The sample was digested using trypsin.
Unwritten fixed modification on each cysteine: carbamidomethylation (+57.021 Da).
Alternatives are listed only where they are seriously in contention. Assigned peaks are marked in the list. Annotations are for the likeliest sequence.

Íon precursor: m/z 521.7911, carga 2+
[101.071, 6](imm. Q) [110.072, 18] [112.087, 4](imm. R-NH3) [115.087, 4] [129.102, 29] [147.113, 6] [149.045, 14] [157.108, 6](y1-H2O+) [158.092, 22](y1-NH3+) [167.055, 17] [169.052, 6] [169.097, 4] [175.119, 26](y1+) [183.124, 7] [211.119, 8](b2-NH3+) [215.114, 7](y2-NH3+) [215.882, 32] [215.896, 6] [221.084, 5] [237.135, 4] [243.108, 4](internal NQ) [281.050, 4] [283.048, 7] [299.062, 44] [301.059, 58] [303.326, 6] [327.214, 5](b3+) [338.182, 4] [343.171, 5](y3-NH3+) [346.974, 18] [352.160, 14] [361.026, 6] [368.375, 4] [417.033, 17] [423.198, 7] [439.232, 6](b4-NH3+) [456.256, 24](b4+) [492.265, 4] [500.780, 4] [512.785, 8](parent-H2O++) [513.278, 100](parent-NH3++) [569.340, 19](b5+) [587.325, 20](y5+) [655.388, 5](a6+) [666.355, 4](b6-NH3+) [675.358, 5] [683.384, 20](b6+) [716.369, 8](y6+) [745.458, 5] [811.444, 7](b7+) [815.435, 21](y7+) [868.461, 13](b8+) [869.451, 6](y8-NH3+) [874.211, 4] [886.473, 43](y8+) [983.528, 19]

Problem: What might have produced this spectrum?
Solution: {"RAVELNQGR": 0.99}

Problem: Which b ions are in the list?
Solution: b3, b4, b5, b6, b7 and b8.

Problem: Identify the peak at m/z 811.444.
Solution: m/z: 811.444 | Ion: b7+ | Description: the first 7 residues (RAVELNQ), charge 1+